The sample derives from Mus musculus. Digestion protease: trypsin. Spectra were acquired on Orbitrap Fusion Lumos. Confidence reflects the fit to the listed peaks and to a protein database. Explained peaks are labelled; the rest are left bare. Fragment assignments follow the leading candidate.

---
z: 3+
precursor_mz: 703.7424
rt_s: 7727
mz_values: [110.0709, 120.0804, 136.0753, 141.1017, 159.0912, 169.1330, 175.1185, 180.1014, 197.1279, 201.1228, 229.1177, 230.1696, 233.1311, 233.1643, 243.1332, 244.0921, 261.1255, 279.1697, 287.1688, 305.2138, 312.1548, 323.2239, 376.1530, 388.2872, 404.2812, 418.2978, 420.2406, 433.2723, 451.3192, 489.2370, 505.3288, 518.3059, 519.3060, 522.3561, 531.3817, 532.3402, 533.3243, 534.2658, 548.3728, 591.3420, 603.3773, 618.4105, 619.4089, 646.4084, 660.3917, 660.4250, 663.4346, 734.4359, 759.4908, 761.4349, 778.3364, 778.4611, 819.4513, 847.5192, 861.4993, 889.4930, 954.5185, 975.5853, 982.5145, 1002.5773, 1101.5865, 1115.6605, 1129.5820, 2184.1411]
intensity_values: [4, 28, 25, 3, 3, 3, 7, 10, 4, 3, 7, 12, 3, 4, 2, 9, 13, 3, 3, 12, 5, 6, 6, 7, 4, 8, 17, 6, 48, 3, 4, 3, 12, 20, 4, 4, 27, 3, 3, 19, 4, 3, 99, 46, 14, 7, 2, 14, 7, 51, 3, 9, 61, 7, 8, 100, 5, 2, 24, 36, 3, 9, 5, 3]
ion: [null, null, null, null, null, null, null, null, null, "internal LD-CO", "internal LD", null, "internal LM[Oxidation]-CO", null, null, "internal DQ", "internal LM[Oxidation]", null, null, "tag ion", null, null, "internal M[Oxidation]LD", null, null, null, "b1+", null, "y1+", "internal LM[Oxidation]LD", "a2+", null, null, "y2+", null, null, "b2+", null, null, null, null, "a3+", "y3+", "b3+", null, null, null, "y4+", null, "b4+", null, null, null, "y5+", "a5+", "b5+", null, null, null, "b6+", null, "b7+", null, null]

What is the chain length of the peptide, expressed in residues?
13 amino acid residues.

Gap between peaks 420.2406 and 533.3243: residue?
A difference of 113.0837 is observed; it matches leucine or isoleucine (L/I), residue mass 113.0841.

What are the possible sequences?
1. [TMTpro]-DLLDQILM[Oxidation]LDPAK[TMTpro] (prob. 0.99)

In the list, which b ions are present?
b1, b2, b3, b4, b5, b6 and b7.

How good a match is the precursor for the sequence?
Against the calculated m/z of 703.7422, the error is +0.3 ppm.

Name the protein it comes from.
Serine/threonine-protein kinase PRP4 homolog (Prp4k, Q61136), residues 978 to 990; number of other genes with the same peptide: 2.